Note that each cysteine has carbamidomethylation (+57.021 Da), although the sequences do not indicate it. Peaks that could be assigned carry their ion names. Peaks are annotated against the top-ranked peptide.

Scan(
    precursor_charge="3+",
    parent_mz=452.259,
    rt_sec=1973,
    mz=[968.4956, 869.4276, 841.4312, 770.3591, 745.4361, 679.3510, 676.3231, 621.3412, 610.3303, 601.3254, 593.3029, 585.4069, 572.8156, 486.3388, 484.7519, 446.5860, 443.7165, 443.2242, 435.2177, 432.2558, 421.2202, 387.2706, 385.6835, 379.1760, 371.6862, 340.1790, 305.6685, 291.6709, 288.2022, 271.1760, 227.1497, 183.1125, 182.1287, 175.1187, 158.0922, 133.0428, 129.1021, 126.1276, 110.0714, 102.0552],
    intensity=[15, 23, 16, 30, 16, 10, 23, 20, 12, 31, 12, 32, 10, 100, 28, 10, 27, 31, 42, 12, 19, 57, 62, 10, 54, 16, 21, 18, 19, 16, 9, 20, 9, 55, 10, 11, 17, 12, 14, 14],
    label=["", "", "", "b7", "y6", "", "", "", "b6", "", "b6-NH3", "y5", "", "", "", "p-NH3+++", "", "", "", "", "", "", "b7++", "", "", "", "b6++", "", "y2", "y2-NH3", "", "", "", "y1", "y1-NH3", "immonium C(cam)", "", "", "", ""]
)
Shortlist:
  RLAPGN(+0.98)CLAILR: 0.40
Measured neutral mass: 1353.755 Da

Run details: The sample under study is from Homo sapiens. Conditions of this sample: material: right atrium biopsy; clinical group: mitral valve regurgitation; fraction: 4. The digest was prepared with trypsin. Spectra were recorded on Q Exactive using HCD fragmentation.